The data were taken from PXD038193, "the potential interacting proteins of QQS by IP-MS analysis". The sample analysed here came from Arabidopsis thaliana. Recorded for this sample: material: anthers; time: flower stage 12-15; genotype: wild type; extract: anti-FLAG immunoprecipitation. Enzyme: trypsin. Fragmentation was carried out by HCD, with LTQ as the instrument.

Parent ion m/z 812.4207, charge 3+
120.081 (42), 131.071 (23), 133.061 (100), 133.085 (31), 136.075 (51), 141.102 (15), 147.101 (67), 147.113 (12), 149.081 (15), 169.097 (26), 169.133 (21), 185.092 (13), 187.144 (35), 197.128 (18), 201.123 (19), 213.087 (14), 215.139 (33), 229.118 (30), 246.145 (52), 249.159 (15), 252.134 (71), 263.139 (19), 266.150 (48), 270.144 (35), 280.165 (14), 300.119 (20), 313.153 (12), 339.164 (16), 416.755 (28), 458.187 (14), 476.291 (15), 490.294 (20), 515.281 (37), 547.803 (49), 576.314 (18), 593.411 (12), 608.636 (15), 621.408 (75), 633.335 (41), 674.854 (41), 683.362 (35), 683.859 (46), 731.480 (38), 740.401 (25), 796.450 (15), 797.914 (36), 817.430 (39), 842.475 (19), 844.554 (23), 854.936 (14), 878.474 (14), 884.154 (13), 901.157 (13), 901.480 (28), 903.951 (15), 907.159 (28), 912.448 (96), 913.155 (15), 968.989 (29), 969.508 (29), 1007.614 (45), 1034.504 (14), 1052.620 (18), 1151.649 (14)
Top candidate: ASPDSPTLDTSEQVYISSLALLK
How sure: 0.75
Other contenders: another sequence or form 0.25
Precursor neutral mass: 2434.240 Da
Fragment matches: 136.075 [Y immonium]; 147.113 [y1]; 187.144 [y3^2]; 458.187 [b5]; 844.554 [y8]; 1007.614 [y9]